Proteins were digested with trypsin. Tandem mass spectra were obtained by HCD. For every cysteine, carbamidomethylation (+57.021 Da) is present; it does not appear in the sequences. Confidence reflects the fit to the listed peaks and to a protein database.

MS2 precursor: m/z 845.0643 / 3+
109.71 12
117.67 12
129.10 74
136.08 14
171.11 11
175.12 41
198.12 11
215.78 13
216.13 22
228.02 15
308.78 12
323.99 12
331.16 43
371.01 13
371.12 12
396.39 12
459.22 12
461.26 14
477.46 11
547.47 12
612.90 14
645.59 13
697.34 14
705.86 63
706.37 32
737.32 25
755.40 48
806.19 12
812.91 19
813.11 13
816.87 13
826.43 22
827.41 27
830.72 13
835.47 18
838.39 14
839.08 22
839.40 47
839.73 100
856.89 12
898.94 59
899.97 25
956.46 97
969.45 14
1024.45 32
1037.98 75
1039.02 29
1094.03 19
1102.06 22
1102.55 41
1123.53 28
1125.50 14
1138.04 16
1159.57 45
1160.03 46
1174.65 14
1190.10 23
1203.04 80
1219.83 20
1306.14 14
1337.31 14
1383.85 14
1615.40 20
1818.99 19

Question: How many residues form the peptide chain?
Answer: The peptide has 21 residues.

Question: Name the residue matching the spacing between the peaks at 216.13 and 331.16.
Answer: For a gap of 115.03, the match is aspartate (D), with residue mass 115.03.

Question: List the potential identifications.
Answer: KSDQYDTADVPTYEEVTPYRR, 0.99

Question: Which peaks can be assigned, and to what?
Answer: 136.08 immonium Y | 175.12 y1 | 198.12 b2-H2O | 216.13 b2 | 331.16 b3 | 459.22 b4 | 697.34 y11-NH3++ | 705.86 y11++ | 737.32 b6 | 755.40 y12++ | 812.91 y13++ | 839.40 precursor-NH3+++ | 898.94 y15++ | 956.46 y16++ | 1037.98 y17++ | 1203.04 y20++

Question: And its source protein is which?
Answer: MAGUK p55 subfamily member 7 (MPP7, Q5T2T1), residues 342 to 362.